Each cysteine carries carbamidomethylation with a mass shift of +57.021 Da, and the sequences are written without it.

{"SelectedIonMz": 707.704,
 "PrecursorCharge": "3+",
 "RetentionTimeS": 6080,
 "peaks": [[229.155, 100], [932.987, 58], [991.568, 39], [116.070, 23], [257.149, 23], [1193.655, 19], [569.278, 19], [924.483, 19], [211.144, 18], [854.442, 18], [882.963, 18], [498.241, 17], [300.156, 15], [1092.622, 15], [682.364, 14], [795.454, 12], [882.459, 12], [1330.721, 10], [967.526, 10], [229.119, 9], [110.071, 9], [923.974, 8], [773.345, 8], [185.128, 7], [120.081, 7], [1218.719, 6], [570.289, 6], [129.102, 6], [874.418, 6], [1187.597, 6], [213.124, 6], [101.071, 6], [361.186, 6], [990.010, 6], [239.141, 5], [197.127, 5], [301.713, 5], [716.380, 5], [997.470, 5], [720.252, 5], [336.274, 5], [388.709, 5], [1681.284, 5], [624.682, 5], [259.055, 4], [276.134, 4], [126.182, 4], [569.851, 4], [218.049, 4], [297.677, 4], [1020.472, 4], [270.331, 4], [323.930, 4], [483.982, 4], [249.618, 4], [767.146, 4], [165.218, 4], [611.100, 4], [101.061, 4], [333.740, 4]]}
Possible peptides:
1. [+42.0106]-TITGFQTHTTPVLLAHGER, secure, 99%
Modifications: acetylation on the N-terminus
Molecular formula: C94H149N27O29
Theoretical neutral mass: 2120.1015 Da
Taxon: Homo sapiens
Neutral mass: 2120.090 Da
What each peak is: [(101.071, "Imm-Q"), (110.071, "Imm-H"), (116.070, "a1"), (120.081, "Imm-F"), (185.128, "int(LA)"), (197.127, "int(PV)"), (229.155, "a2"), (239.141, "b2-H2O"), (257.149, "b2"), (276.134, "y5-H2O²⁺"), (300.156, "int(TTP)"), (361.186, "y3"), (498.241, "y4"), (569.278, "y5"), (682.364, "y6"), (716.380, "y13²⁺"), (795.454, "y7"), (882.459, "y16²⁺"), (882.963, "y16²⁺ iso1"), (923.974, "y17-H2O²⁺"), (924.483, "y17-NH3²⁺"), (932.987, "y17²⁺"), (991.568, "y9"), (1092.622, "y10"), (1193.655, "y11"), (1330.721, "y12")]

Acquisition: Biological source: Homo sapiens. The peptides come from proteins digested with trypsin. Which fragmentation method? HCD.